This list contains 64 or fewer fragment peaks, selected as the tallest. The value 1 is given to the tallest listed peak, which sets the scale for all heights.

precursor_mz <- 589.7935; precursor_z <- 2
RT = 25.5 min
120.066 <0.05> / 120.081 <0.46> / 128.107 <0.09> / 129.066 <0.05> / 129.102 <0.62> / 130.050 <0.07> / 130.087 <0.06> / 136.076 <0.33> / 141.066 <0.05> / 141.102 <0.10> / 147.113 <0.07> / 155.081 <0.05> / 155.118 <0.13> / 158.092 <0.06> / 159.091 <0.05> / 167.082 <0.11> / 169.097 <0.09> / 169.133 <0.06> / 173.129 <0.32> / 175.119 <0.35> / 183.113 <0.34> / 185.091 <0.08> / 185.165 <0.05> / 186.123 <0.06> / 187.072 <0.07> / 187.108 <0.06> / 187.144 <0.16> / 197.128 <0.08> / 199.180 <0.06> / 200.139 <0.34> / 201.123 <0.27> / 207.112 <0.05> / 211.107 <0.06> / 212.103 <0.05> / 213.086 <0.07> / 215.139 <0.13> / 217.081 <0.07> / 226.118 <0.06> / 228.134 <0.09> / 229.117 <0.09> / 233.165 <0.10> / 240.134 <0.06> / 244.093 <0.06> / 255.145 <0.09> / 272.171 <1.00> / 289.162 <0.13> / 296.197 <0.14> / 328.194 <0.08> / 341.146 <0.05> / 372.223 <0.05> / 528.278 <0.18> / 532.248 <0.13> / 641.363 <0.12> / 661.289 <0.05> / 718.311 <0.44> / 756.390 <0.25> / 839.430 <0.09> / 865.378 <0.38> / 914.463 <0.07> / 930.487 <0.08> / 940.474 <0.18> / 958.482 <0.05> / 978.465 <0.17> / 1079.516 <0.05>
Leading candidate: VTLFGENENR (99%)
Formula: C50H79N15O18
Share of listed intensity explained: 35%
Cleavages seen: 8 of 9
Protein: Vacuolar ATP synthase subunit E (AA0117_g8724, A0A177E0G0)
Protein positions: 217-226
Observed mass: 1177.572 Da
Labelled peaks:
imm. F 120.081
y6 718.311
y7 865.378
y1 175.119
b2-H2O 183.113
a2 173.129
b2 201.123
y8 978.465
b3-H2O 296.197
y4 532.248
y2 289.162
y1-NH3 158.092
y9 1079.516
y5 661.289

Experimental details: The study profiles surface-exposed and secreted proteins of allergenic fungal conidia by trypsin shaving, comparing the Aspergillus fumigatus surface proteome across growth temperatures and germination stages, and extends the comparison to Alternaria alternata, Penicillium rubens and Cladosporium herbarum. The sample: organism: Alternaria alternata; material: resting conidia. Protease used: trypsin. Source instrument: Q Exactive.